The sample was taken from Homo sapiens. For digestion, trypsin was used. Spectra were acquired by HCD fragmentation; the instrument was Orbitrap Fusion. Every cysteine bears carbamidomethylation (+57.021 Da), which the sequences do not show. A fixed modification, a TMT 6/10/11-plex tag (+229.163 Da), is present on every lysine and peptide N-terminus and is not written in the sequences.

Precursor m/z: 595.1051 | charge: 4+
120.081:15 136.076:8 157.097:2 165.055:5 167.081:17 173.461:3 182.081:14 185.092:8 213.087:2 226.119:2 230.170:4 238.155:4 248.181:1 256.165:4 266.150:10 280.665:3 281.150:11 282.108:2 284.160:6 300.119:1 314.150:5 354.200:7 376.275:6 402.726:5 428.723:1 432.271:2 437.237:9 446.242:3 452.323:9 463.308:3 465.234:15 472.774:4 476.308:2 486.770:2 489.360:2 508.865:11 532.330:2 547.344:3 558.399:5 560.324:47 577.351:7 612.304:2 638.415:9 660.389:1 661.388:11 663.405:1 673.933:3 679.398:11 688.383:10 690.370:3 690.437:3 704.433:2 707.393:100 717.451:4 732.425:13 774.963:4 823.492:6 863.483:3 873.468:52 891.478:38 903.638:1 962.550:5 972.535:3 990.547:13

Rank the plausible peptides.
VFANAPDSACVIGLKK - 99%

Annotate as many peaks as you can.
y1+ = 376.275 | y4+ = 903.638 | y4++ = 452.323 | y5++ = 508.865 | y6++ = 558.399 | y7++ = 638.415 | y8++ = 673.933 | y9++ = 717.451 | y10++ = 774.963 | y11++ = 823.492 | b2+ = 476.308 | b3+ = 547.344 | b4+ = 661.388 | b5+ = 732.425 | a5+ = 704.433 | imm F = 120.081 | tag ion = 230.170

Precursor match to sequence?
Error +4.4 ppm vs. calculated m/z 595.1025.

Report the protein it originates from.
ATP-dependent 6-phosphofructokinase, liver type (PFKL, P17858), residues 699 to 714.

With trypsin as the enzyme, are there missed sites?
Yes, 1; the enzyme did not cut after K15.

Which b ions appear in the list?
b2, b3, b4 and b5.